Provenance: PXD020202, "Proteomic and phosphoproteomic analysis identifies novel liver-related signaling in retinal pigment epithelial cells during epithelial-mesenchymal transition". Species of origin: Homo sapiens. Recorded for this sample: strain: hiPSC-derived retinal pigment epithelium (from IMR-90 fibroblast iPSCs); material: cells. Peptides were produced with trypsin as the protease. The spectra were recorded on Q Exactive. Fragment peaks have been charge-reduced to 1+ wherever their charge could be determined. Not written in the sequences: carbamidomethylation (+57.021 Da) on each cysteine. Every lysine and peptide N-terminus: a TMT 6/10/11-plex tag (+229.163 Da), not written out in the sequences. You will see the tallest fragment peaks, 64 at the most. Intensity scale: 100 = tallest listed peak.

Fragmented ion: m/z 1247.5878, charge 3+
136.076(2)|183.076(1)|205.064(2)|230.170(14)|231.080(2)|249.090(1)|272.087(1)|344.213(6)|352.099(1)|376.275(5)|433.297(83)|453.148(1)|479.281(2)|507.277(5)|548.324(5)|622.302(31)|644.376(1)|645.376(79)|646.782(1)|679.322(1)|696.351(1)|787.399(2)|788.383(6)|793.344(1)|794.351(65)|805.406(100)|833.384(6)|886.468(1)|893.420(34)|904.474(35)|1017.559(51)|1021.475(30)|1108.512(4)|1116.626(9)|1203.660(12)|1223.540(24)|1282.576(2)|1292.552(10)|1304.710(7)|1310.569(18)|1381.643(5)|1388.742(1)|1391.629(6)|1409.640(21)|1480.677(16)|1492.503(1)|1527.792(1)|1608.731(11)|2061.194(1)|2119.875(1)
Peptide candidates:
1) NYDGDVQSDSVAQGYGSLGM[Oxidation]M[Oxidation]TSVLVCPDGK - secure, 99%
Mods: oxidation on M20 and oxidation on M21
Elemental formula: C151[13C]8H252N38[15N]2O57S3
Mass error: -0.1 ppm
Matched intensity: 97%
Backbone bonds with an ion: 23 of 30
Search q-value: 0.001
Measured neutral mass: 3739.742 Da
Annotation: y1 376.275 | y2 433.297 | y3 548.324 | y4 645.376 | y5 805.406 | y6 904.474 | y7 1017.559 | y8 1116.626 | y9 1203.660 | y10 1304.710 | b1 344.213 | b2 507.277 | b3 622.302 | b4 679.322 | b5 794.351 | b6 893.420 | b7 1021.475 | b8 1108.512 | b9 1223.540 | b10 1310.569 | b11 1409.640 | b12 1480.677 | b13 1608.731 | y5-H2O 787.399 | y5-NH3 788.383 | y6-H2O 886.468 | b10-H2O 1292.552 | b11-H2O 1391.629 | a2 479.281 | a10 1282.576 | a11 1381.643 | internal-GM[Oxidation] 205.064 | internal-M[Oxidation]T-H2O 231.080 | internal-M[Oxidation]T 249.090 | internal-GM[Oxidation]M[Oxidation] 352.099 | internal-GM[Oxidation]M[Oxidation]T 453.148 | Y immonium 136.076 | tag ion 230.170